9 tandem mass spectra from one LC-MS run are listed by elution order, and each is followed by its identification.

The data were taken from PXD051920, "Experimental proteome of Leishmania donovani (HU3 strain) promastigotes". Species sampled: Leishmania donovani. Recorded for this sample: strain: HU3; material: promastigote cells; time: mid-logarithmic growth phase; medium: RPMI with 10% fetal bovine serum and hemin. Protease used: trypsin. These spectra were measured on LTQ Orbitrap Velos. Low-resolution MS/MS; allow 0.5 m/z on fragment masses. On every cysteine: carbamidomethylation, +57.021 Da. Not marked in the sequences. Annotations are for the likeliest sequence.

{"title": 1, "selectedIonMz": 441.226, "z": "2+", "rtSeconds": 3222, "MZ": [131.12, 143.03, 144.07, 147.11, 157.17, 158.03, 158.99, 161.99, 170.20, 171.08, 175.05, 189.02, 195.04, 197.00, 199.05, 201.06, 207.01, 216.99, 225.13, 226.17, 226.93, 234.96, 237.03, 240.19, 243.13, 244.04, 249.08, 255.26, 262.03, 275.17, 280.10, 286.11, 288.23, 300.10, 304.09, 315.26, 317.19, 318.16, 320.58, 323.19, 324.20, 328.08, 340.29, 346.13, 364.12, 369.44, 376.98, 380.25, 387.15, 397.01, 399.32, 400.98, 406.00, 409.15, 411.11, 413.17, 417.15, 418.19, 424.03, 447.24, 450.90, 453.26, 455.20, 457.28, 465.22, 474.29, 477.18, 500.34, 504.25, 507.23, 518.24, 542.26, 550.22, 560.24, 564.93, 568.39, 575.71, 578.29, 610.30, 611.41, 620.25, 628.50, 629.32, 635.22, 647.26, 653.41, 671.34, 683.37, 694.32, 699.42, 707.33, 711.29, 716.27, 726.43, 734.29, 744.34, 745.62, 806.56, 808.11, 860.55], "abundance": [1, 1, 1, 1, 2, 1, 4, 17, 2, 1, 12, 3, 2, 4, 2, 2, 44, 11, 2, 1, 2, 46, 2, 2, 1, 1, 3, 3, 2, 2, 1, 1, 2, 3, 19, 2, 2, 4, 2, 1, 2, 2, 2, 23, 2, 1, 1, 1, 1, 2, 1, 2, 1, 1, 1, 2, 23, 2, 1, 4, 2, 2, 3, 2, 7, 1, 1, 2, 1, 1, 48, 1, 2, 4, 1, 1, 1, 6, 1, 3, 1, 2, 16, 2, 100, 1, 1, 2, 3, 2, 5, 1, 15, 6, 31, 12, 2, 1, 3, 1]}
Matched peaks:
175.05	y1 +R
304.09	y2 +E
417.15	y3 +L
518.24	y4 +T
647.26	y5 +E
734.29	y6 +S
234.96	b2 +FS
364.12	b3 +E
465.22	b4 +T
578.29	b5 +L
707.33	b6 +E
629.32	y5-18
716.27	y6-18
216.99	b2-18
346.13	b3-18
447.24	b4-18
560.24	b5-18
207.01	a2
418.19	y3 M+1
Putative peptide: FSETLER
Match confidence: near certain
Elemental formula: C38H60N10O14
Calculated monoisotopic mass: 880.4290 Da
Intensity explained: 71%
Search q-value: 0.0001

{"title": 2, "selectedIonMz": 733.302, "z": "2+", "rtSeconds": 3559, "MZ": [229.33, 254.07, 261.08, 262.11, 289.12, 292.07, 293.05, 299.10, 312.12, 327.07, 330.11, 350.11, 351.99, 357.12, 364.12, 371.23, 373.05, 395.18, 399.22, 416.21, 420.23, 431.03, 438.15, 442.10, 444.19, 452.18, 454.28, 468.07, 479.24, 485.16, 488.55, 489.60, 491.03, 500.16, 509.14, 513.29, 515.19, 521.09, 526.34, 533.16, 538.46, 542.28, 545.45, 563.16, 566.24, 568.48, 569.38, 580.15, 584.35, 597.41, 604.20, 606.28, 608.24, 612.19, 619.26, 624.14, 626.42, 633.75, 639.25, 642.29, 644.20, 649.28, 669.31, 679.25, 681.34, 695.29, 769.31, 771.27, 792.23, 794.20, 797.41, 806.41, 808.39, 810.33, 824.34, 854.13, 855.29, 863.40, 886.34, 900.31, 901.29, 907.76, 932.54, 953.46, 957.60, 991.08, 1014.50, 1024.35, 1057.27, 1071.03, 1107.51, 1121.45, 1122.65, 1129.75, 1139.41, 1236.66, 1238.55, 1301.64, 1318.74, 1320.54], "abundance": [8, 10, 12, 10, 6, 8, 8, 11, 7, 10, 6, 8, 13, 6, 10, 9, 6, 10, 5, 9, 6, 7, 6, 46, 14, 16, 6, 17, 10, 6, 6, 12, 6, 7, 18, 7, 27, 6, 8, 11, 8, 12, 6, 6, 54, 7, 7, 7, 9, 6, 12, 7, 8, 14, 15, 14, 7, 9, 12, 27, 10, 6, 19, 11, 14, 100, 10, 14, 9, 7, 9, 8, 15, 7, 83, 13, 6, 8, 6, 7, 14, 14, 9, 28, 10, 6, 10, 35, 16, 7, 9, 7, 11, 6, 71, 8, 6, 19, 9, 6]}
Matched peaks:
395.18	y3 +GYR
452.18	y4 +G
509.14	y5 +G
566.24	y6 +G
695.29	y7 +E
824.34	y8 +E
953.46	y9 +E
1024.35	y10 +A
1139.41	y11 +D
327.07	b2 +YY
442.10	b3 +D
642.29	b5 +AE
771.27	b6 +E
900.31	b7 +E
806.41	y8-18
1121.45	y11-18
624.14	b5-18
299.10	a2
485.16	a4
Putative peptide: YYDAEEEGGGGYR
Match confidence: near certain
Elemental formula: C63H84N16O25
Calculated monoisotopic mass: 1464.5794 Da
Intensity explained: 43%
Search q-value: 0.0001

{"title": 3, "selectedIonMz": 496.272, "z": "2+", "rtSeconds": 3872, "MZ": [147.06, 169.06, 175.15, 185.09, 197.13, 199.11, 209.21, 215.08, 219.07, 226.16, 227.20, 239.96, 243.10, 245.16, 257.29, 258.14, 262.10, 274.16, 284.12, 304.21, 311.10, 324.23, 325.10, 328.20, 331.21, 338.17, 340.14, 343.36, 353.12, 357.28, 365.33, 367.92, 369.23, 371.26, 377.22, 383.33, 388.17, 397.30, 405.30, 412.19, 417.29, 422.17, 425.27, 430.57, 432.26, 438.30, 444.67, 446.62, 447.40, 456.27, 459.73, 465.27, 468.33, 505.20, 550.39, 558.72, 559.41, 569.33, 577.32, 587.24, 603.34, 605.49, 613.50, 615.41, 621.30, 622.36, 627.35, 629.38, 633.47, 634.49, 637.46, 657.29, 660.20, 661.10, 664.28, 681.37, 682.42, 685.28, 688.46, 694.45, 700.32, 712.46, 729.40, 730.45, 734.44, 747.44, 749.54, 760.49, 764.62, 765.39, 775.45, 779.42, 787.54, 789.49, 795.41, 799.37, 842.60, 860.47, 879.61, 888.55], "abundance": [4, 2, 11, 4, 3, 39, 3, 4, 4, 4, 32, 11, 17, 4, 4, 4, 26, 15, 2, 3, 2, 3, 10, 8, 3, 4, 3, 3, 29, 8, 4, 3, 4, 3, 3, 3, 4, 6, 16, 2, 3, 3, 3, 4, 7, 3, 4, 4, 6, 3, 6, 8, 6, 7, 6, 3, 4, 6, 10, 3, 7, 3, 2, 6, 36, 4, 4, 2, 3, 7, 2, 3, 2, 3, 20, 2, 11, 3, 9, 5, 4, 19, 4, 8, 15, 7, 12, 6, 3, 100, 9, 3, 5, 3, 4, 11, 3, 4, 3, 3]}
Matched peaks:
147.06	y1 +K
262.10	y2 +D
377.22	y3 +D
577.32	y5 +SL
664.28	y6 +S
765.39	y7 +T
227.20	b2 +LL
328.20	b3 +T
615.41	b6 +SSL
730.45	b7 +D
245.16	y2-17
860.47	y8-18
209.21	b2-18
397.30	b4-18
712.46	b7-18
199.11	a2
Putative peptide: LLTSSLDDK
Match confidence: near certain
Elemental formula: C42H74N10O17
Calculated monoisotopic mass: 990.5233 Da
Intensity explained: 38%
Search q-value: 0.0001

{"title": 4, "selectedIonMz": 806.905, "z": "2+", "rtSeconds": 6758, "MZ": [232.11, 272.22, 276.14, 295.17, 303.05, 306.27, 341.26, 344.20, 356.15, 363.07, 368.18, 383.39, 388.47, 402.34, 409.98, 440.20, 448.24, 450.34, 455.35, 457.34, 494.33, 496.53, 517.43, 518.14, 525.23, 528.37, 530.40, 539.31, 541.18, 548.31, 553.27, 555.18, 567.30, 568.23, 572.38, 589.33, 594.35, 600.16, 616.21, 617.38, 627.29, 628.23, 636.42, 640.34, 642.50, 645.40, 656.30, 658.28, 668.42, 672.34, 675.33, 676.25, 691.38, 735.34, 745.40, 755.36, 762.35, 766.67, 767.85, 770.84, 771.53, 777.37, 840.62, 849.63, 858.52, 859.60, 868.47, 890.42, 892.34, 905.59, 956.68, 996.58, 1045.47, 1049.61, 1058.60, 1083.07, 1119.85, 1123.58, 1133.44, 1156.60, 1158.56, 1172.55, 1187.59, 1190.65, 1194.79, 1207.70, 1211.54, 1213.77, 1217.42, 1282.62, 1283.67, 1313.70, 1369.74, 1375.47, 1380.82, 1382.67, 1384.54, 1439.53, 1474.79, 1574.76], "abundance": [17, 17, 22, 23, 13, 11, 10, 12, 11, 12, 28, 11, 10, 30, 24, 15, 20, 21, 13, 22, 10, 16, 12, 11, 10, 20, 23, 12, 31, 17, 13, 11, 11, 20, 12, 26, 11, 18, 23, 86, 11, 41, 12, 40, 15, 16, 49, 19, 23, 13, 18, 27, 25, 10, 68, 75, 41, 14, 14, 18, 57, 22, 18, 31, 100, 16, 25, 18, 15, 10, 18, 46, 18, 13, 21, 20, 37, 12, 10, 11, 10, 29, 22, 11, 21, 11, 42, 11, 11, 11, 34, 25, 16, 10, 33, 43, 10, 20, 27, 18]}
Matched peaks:
232.11	y2 +GR
402.34	y4 +VA
530.40	y5 +Q
617.38	y6 +S
745.40	y7 +Q
858.52	y8 +L
1283.67	y11 +YYV
642.50	y11(2+)
771.53	y13(2+) +EE
656.30	b5
755.36	b6 +V
868.47	b7 +L
996.58	b8 +Q
1211.54	b10 +SQ
859.60	y8 M+1
Putative peptide: AEEYYVLQSQVAGR
Match confidence: near certain
Elemental formula: C71H109N19O24
Calculated monoisotopic mass: 1611.7893 Da
Intensity explained: 31%
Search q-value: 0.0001
Taxon: Leishmania donovani

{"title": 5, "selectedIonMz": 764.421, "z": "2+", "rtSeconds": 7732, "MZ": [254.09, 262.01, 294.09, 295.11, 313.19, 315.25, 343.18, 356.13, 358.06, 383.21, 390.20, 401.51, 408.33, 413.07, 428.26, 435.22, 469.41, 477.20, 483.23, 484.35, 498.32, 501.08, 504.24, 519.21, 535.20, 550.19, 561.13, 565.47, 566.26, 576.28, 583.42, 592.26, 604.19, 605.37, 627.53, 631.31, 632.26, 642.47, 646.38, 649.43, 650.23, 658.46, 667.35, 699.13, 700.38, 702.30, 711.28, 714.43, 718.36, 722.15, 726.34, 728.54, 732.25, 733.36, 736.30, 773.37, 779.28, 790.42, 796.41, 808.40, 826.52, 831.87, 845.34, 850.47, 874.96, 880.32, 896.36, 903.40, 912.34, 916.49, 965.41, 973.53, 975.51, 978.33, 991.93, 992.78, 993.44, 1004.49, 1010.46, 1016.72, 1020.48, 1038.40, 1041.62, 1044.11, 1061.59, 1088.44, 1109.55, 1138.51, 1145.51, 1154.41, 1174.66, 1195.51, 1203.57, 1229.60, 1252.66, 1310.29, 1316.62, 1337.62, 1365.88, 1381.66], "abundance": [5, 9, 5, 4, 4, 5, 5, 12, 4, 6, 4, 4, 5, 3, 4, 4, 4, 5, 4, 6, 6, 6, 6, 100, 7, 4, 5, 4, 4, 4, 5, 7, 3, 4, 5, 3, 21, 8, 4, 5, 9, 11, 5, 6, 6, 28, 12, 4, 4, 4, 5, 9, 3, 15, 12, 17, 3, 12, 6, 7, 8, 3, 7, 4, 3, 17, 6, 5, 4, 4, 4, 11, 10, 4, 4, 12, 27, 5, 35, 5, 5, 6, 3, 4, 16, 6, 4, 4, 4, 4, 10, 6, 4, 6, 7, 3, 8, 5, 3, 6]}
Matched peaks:
504.24	y4
605.37	y5 +T
702.30	y6 +P
773.37	y7 +A
973.53	y9 +SI
1145.51	y11 +GD
658.46	y13(2+) +IG
383.21	b4
642.47	b7 +GDS
826.52	b9 +IA
1381.66	b14
808.40	b9-18
Putative peptide: LVIGGDSIAPTDELK
Match confidence: very likely
Elemental formula: C67H114N16O24
Calculated monoisotopic mass: 1526.8192 Da
Intensity explained: 15%
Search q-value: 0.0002

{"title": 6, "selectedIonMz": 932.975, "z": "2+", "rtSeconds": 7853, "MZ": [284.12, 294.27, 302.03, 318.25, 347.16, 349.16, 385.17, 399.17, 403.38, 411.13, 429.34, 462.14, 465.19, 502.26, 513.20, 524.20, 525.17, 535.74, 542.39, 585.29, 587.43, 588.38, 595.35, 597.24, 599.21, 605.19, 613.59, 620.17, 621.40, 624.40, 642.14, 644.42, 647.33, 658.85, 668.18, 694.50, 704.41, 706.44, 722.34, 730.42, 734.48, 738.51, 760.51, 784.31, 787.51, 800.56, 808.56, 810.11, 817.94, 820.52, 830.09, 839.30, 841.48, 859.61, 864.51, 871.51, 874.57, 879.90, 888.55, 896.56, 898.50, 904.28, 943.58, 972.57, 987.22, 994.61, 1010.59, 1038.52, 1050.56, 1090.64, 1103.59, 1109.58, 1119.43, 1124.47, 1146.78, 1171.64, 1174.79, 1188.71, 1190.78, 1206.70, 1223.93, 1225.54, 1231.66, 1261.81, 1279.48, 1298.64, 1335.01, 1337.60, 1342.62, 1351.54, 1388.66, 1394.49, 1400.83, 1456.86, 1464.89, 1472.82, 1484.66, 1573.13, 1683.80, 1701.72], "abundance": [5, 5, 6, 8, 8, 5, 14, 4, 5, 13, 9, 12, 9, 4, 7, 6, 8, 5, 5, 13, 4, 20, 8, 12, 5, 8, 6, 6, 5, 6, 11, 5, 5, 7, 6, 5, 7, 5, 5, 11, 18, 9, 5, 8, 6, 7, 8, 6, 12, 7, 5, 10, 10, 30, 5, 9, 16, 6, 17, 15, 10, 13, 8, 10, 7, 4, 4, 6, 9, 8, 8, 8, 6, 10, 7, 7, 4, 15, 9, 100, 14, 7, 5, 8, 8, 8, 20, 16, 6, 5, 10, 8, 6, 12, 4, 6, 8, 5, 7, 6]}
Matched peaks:
294.27	y2 +FK
859.61	y7
972.57	y8 +L
1109.58	y9 +H
1206.70	y10 +P
1335.01	y11 +K
668.18	y11(2+)
817.94	y14(2+) +ATQ
403.38	b4
1472.82	b13
841.48	y7-18
1188.71	y10-18
284.12	b3-18
385.17	b4-18
513.20	b5-18
738.51	b7-18
1090.64	b10-17
Putative peptide: DDATQKPHLTSFMVFK
Match confidence: near certain
Elemental formula: C84H129N21O25S
Calculated monoisotopic mass: 1863.9189 Da
Intensity explained: 29%
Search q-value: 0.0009

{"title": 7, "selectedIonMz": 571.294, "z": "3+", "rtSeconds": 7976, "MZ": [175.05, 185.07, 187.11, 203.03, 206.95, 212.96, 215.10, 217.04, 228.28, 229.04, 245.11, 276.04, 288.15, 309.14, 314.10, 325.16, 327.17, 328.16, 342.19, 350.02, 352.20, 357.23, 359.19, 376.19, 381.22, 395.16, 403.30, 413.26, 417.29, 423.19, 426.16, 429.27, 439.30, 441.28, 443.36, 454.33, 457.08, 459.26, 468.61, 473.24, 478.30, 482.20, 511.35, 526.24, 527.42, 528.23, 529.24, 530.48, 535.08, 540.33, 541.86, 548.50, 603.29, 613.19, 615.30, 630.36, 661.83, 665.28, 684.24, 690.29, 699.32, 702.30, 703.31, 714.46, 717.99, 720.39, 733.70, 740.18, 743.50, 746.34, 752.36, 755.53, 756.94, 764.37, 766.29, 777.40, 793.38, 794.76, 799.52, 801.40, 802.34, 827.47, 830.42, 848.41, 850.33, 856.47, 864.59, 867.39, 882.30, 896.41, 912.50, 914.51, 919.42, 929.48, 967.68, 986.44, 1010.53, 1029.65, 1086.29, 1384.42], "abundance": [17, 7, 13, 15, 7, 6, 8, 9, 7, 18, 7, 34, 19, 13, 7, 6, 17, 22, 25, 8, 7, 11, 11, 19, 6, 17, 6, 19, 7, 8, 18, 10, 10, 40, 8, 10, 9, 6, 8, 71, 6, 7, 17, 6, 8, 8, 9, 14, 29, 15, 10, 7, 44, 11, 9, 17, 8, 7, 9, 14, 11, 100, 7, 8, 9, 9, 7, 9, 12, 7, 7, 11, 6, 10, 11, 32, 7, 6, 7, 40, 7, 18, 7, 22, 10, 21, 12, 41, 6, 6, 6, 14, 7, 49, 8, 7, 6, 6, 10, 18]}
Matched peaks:
690.29	y6
777.40	y7 +S
848.41	y8 +A
919.42	y9 +A
541.86	y10(2+) +Y
699.32	y13(2+) +TNV
755.53	y14(2+) +I
203.03	b2 +AM
417.29	b4 +IT
630.36	b6 +NV
793.38	b7 +Y
864.59	b8 +A
443.36	y4-17
830.42	y8-18
185.07	b2-18
459.26	b9-18(2+)
175.05	a2
288.15	a3 or y5(2+)
Putative peptide: AMITNVYAASDDIVTK
Match confidence: very likely
Elemental formula: C74H122N18O26S
Calculated monoisotopic mass: 1710.8498 Da
Intensity explained: 16%
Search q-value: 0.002

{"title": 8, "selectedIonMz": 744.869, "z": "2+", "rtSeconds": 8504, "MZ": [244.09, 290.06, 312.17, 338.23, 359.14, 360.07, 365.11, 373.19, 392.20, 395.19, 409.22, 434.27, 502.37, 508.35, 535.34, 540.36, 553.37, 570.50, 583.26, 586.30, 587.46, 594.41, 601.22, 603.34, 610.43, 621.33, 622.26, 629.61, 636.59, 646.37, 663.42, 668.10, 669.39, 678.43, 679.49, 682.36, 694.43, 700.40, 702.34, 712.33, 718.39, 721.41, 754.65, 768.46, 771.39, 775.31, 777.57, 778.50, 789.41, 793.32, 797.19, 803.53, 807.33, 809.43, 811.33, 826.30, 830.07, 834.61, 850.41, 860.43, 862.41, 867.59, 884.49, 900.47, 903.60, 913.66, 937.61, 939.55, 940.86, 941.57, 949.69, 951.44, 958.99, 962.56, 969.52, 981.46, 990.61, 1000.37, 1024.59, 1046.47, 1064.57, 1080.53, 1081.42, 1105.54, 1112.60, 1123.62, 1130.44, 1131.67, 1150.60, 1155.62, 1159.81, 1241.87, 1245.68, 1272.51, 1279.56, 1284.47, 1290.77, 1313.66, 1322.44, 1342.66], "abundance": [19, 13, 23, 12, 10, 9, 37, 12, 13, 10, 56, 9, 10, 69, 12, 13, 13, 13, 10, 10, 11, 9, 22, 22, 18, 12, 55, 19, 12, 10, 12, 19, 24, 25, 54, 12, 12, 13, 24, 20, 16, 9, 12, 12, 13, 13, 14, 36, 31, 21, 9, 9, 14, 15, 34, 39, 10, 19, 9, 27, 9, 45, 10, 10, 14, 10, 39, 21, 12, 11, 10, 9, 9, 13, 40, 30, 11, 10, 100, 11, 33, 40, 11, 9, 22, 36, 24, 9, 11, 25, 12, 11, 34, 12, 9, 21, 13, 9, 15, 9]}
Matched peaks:
338.23	y2 +YR
409.22	y3 +A
508.35	y4 +V
621.33	y5 +I
678.43	y6 +G
777.57	y7 +V
937.61	y8 +C
1024.59	y9 +S
1123.62	y10 +V
365.11	b3 +GFC
1150.60	b11
1313.66	b12 +Y
392.20	y3-17
962.56	b9-18
Putative peptide: GFCVSCVGIVAYR selected as M+1
Match confidence: very likely
Elemental formula: C65H102N18O18S2
Calculated monoisotopic mass: 1486.7061 Da
Intensity explained: 23%

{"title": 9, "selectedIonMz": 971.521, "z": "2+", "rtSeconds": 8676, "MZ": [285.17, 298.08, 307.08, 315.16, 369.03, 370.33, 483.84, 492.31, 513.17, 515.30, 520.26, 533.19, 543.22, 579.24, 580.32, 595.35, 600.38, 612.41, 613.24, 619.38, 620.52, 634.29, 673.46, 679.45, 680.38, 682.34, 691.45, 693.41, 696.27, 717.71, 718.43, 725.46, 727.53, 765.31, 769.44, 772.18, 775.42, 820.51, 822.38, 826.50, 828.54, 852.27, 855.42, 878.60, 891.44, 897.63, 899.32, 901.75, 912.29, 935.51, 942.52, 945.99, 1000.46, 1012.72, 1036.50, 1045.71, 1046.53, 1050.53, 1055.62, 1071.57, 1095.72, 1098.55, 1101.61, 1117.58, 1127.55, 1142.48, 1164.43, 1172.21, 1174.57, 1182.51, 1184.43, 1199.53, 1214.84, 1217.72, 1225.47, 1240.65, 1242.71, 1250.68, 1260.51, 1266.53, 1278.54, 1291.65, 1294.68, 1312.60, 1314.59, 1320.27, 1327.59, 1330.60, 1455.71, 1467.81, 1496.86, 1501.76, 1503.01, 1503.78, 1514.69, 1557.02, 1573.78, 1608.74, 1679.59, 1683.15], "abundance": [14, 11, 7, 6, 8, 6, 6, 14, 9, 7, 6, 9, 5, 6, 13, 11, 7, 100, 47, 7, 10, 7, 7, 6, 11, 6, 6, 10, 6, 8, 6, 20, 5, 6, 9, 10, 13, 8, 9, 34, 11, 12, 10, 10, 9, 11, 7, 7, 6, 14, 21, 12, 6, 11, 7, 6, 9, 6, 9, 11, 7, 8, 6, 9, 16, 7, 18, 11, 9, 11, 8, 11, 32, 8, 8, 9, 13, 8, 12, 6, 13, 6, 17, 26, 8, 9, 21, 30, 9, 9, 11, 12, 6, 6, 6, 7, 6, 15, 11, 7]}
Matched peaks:
515.30	y5
612.41	y6 +P
725.46	y7 +L
826.50	y8 +T
897.63	y9 +A
1127.55	y11 +DD
1214.84	y12 +S
1327.59	y13 +L
1501.76	y15 +SS
822.38	y17(2+) +AA
370.33	b4
1330.60	b14
595.35	y6-17
1098.55	b12-18
1199.53	b13-18
1312.60	b14-18
613.24	y6 M+1
Putative peptide: IQGAASSLSDDATLPGGILR
Match confidence: near certain
Elemental formula: C82H140N24O30
Calculated monoisotopic mass: 1941.0167 Da
Intensity explained: 35%
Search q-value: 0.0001